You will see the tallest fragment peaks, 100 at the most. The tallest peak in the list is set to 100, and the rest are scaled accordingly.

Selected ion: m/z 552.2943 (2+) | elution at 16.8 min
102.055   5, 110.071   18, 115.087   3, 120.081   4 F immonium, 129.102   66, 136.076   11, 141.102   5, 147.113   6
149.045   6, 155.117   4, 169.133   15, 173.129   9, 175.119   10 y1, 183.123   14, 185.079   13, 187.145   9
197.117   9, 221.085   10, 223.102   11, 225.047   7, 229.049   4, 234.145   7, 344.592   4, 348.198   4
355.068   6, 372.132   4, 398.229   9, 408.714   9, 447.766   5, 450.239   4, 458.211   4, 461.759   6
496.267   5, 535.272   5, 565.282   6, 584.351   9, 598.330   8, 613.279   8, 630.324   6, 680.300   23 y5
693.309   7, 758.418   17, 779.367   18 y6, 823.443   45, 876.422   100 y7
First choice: KVPVDDQFR
Probability correct: 99%
Mods: none | Share of listed intensity explained: 28% | Cleavages seen: 4 of 8 | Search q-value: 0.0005 | Neutral mass: 1102.574 Da | Order not shown by the fragments: K1-V2, D5-F8

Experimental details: Derived from Arabidopsis thaliana. Sample conditions: extract: anti-GFP immunoprecipitation. The enzyme used for digestion was trypsin. Instrument: Orbitrap Exploris 480.